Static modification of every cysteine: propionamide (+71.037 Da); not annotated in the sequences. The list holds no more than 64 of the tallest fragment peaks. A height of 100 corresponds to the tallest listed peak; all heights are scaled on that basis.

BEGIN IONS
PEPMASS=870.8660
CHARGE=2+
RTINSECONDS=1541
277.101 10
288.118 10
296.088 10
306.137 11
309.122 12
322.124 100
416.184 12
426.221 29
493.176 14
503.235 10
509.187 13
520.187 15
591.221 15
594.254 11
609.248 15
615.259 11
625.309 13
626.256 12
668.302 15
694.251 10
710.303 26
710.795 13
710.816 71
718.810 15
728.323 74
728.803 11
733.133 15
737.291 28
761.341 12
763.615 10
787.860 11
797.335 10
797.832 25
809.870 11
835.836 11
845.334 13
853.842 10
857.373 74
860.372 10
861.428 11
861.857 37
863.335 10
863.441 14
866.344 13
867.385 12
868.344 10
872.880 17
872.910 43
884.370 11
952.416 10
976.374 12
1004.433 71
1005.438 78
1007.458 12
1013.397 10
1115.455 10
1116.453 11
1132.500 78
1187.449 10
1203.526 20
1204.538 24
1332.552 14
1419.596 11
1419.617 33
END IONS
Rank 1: FCSEAQFECQNHR [0.99]
Modifications: only the fixed ones | Elemental formula: C72H105N23O24S2 | Mass error: +1.7 ppm | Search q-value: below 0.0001 | Protein match: Prolow-density lipoprotein receptor-related protein 1 (LRP1, Q07954) | Residues: 2733-2745 | Neutral mass: 1739.717 Da | Order not shown by the fragments: N11-R13
Interpreted peaks:
288.118,int. SEA
322.124,b2
426.221,y3
520.187,b4-H2O
591.221,b5-H2O
710.303,y11++
728.323,y5
737.291,b6
797.335,y12++
857.373,y6
861.857,parent-H2O++
866.344,b7-H2O
884.370,b7
1004.433,y7
1005.438,y7 M+1
1013.397,b8
1115.455,y8-NH3
1116.453,y8-NH3 M+1
1132.500,y8
1187.449,b9
1203.526,y9
1204.538,y9 M+1
1332.552,y10
1419.617,y11

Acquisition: Sample organism: Homo sapiens. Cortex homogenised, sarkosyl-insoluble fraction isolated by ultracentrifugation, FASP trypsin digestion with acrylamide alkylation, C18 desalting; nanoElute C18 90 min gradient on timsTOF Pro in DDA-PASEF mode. The sample: material: cerebral cortex; clinical group: chronic traumatic encephalopathy; extract: sarkosyl-insoluble fraction. The protease used was trypsin. Instrument used: timsTOF Pro.